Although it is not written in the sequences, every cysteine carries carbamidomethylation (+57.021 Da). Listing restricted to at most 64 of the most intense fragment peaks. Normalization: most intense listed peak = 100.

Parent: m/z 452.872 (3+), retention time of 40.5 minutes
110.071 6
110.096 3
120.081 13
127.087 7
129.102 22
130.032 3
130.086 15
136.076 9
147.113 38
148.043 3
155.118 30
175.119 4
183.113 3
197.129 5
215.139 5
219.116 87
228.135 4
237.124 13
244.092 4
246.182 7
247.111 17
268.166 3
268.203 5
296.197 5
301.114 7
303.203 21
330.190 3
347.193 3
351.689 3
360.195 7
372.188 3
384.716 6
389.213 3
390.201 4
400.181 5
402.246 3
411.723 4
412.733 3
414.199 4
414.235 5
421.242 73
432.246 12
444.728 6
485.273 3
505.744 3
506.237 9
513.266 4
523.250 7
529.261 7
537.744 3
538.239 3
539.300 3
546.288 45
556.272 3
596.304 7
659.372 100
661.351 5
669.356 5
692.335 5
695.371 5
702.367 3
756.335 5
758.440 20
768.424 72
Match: TYQM(+15.99)DYHNLR, probability 90%
Elemental formula: C58H85N17O19S
Cleavages seen: 4 of 9
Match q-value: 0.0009
Protein: Delta-aminolevulinic acid dehydratase (hemB, A0A857DNQ7)
Protein positions: 219-228
Species: Dehalobacter restrictus
Order not shown by the fragments: T1-D5, N8-L9
Ion assignments:
imm(H)	110.071
imm(Y)	136.076
y1	175.119
a2	237.124
b2-H2O	247.111
y5^2+	351.689
y3	402.246
y8-H2O^2+	537.744
y8-NH3^2+	538.239
y4	539.300
y5	702.367

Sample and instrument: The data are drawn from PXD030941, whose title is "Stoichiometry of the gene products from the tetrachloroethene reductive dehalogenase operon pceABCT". The sample material stems from Dehalobacter restrictus. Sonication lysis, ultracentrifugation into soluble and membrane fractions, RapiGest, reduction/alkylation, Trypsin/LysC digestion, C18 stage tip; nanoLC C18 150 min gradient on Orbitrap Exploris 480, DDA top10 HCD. The peptides come from proteins digested with trypsin. Fragment spectra were generated by HCD and measured on Orbitrap Exploris 480.